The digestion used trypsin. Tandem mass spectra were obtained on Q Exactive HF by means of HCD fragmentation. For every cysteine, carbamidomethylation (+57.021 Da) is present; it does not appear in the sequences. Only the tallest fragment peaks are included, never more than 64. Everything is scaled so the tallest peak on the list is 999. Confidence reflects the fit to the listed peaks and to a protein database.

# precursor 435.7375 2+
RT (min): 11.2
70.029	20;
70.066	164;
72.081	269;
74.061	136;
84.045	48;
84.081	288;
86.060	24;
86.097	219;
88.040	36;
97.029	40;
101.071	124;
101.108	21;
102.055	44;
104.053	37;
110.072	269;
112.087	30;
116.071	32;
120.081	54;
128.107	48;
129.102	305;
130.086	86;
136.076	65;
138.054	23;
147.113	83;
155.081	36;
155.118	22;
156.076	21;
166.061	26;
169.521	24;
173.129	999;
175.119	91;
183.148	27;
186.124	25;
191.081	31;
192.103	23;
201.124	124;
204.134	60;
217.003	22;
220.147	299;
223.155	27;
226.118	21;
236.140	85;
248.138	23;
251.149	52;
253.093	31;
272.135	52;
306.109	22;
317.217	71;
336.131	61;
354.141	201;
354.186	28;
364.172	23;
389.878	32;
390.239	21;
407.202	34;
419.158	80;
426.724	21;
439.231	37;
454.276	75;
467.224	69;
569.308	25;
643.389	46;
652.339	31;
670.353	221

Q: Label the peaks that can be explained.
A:
173.129,a2
129.102,y1-H2O
84.081,Imm-K-NH3
110.072,Imm-H
72.081,Imm-V
670.353,y6
86.097,Imm-L/I
354.141,int TDH
74.061,a1
201.124,b2
130.086,y1-NH3
147.113,y1
454.276,y4
317.217,y3
467.224,int TDHL
336.131,int TDH-H2O
204.134,y2
251.149,int HL
88.040,Imm-D
253.093,int DH
652.339,y6-H2O
223.155,int HL-CO
186.124,y2-H2O
569.308,y5
101.108,Imm-K

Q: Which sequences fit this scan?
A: TVTDHLGK (prob. 0.99)

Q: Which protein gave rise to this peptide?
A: Protein transport protein SEC16, putative (PF3D7_1119900, Q8IIG8), residues 1333 to 1340.

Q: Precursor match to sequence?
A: The calculated m/z comes out at 435.7376, for an error of -0.3 ppm.

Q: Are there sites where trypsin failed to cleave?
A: None present.

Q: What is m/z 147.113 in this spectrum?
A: The identity of the m/z 147.113 peak is y1: the last residue (K), charge 1+.